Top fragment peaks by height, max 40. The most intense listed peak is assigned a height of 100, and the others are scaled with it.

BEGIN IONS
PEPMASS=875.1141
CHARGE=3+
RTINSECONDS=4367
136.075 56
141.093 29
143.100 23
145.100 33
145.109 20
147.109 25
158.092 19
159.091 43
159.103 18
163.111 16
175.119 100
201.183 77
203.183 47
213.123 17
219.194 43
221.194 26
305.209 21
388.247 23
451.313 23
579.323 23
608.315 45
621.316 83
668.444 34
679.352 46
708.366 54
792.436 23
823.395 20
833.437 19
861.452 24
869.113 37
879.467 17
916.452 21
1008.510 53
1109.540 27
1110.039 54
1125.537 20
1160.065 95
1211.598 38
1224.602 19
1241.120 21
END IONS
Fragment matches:
- y1, 175.119
- y10(2+), 621.316
- Imm-Y, 136.075
- y6, 708.366
- y20(2+)+i, 1110.039
- y18(2+), 1008.510
- b4, 679.352
- b3, 608.315
- p-H2O(3+), 869.113
- y20(2+), 1109.540
- b6-H2O, 861.452
- b5, 792.436
- y5, 579.323
- y16(2+), 916.452
- y7, 823.395
- y9-NH3, 1125.537
- y1-NH3, 158.092
- y10-NH3, 1224.602
- y3(2+), 159.103
- b6, 879.467
Sequence: (itraq8)-TSDAISLAFGDVYRDEVYAAR
Confidence: 0.99
Mods: an iTRAQ 8-plex tag on the N-terminus; Chemical formula: C109[13C]7H179N30[15N]O38; Monoisotopic mass: 2622.3232 Da; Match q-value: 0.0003; Order taken from the database: S2-D3, L7-D11, V12-R14, V17-Y18

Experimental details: The material is from Triticum aestivum. Recorded for this sample: strain: near-isogenic line pair qDSI.4B.1-8; material: flag leaf; time: 7 days after anthesis; fraction: 8. Proteins were proteolysed with trypsin. Data were collected on Q Exactive HF.